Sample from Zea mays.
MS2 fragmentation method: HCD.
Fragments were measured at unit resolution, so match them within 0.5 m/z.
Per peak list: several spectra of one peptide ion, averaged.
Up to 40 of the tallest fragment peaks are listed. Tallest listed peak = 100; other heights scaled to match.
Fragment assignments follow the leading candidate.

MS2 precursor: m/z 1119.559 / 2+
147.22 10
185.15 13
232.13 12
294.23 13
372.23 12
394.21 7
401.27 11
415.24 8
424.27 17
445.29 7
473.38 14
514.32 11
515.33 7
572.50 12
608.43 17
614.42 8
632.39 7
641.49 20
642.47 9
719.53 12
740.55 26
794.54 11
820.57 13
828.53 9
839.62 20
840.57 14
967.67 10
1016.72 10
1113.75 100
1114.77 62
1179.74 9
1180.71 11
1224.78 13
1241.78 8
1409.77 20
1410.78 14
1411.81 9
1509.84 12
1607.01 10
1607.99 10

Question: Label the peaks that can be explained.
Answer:
147.22 → y1
232.13 → b2
372.23 → b4-H2O
473.38 → y4
572.50 → y5
614.42 → b6-H2O
632.39 → b6
719.53 → y6
820.57 → y7
1016.72 → y9
1113.75 → y10
1114.77 → y10 13C
1224.78 → y11-NH3
1241.78 → y11
1607.01 → y14
1607.99 → y14 13C

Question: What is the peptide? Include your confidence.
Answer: AC[Carbamidomethyl]ASLESDYQPPVTFVVVQK (0.99)

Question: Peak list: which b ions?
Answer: b2 and b6.

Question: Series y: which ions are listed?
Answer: y1, y4, y5, y6, y7, y9, y10, y11 and y14.

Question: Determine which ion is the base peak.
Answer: The identity of the m/z 1113.75 peak is y10: the last 10 residues (PPVTFVVVQK), charge 1+.

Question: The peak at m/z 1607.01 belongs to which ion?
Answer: The signal at m/z 1607.01 is annotated y14: the last 14 residues (SDYQPPVTFVVVQK), charge 1+.